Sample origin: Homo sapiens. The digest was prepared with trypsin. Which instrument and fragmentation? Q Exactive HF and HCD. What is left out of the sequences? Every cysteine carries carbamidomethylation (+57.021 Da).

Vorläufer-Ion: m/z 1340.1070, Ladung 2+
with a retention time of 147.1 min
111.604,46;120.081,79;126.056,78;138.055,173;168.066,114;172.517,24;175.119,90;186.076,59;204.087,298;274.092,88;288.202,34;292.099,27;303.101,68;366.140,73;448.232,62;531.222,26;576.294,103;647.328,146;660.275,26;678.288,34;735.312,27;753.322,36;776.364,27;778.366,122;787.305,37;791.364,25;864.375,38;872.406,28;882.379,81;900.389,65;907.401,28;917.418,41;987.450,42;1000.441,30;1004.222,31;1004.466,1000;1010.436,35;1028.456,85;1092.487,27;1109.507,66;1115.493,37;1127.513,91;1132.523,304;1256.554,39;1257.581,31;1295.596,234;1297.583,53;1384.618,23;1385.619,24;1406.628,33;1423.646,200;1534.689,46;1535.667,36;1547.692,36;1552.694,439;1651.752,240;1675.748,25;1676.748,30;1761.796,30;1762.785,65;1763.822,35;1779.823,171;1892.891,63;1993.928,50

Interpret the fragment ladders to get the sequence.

Precursor at m/z 1340.1070 and 2+, hence neutral mass 2678.199 Da.

y ladder as read from the C-terminus, with water plus a proton (19.018) as the base:
y1 175.119: +156.101 = R
y2 288.202: +113.083 = L/I
y3 448.232: +160.030 = C(+57.02)
y4 576.294: +128.062 = Q
y5 647.328: +71.034 = A
y6 778.366: +131.038 = M
y7 907.401: +129.035 = E
y8 1004.466: +97.065 = P
y9 1132.523: +128.057 = Q
y10 1295.596: +163.073 = Y
y11 1423.646: +128.050 = Q
y12 1552.694: +129.048 = E
y13 1651.752: +99.058 = V
y14 1779.823: +128.071 = Q
y15 1892.891: +113.068 = L/I
y16 1993.928: +101.037 = T
Remainder from the last y ion to MH+: 685.28 = a gap, left open

b-ion ladder, read starting at the N-terminus, from a single proton (1.007):
b? 787.305: +786.298 = a gap, left open
b? 900.389: +113.084 = L/I
b? 1028.456: +128.067 = Q
b? 1127.513: +99.057 = V
b? 1256.554: +129.041 = E
b? 1384.618: +128.064 = Q
b? 1547.692: +163.074 = Y
b? 1675.748: +128.056 = Q

Together the steps give [685.28]TLQVEQYQPEMAQCLR, with each open stretch written as its mass. Each L may be isoleucine.

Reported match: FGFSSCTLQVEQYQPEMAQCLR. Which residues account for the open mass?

685.28 = FGFSSC[Carbamidomethyl] (calculated 685.253)
Whole peptide: calculated 2678.193 Da, measured 2678.199.

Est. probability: 0.99
What each peak is:
| m/z | ion |
|---|---|
| 175.12 | y1 |
| 288.20 | y2 |
| 448.23 | y3 |
| 576.29 | y4 |
| 647.33 | y5 |
| 778.37 | y6 |
| 907.40 | y7 |
| 1004.47 | y8 |
| 1132.52 | y9 |
| 1295.60 | y10 |
| 1423.65 | y11 |
| 1552.69 | y12 |
| 1651.75 | y13 |
| 1779.82 | y14 |
| 1892.89 | y15 |
| 1993.93 | y16 |
| 787.31 | b7 |
| 900.39 | b8 |
| 1028.46 | b9 |
| 1127.51 | b10 |
| 1256.55 | b11 |
| 1384.62 | b12 |
| 1547.69 | b13 |
| 1675.75 | b14 |
| 987.45 | y8-NH3 |
| 1115.49 | y9-NH3 |
| 1406.63 | y11-NH3 |
| 1534.69 | y12-H2O |
| 1535.67 | y12-NH3 |
| 1761.80 | y14-H2O |
| 1762.79 | y14-NH3 |
| 1257.58 | y21-H2O 2+ |
| 882.38 | b8-H2O |
| 1010.44 | b9-H2O |
| 1109.51 | b10-H2O |
| 120.08 | imm F |
| 1385.62 | b12 isotope |
| 1676.75 | b14 isotope |